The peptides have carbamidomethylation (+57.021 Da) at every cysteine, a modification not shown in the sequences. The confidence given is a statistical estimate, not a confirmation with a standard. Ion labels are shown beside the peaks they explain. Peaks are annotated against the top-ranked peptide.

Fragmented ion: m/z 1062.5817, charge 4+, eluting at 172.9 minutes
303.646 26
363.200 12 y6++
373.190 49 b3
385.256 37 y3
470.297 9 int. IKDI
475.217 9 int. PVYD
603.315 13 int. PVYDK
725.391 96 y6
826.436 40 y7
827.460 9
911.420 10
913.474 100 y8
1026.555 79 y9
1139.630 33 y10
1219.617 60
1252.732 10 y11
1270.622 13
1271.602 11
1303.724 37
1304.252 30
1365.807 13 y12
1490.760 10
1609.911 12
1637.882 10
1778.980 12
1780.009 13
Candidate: QLMPVYDKPMIYYPLSTLMLAGIKDILIISTPQDLPR, probable, 90%
Modified residues: none
Formula: C197H320N44O53S3
Calculated monoisotopic mass: 4246.2860 Da
Precursor error: +2.8 ppm
From protein: Glucose-1-phosphate thymidylyltransferase (rmlA, P95778)
Location: 24-60
Taxon: Streptococcus mutans
Observed mass: 4246.298 Da

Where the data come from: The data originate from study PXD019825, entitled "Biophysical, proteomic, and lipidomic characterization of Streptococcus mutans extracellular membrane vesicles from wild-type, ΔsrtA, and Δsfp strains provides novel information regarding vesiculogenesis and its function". Sample: Streptococcus mutans serotype C. Recorded for this sample: material: cytoplasmic membrane; medium: Terleckyj defined medium; genotype: sfp deletion. Protein digestion was performed with trypsin. Mass spectrometer: Q Exactive HF.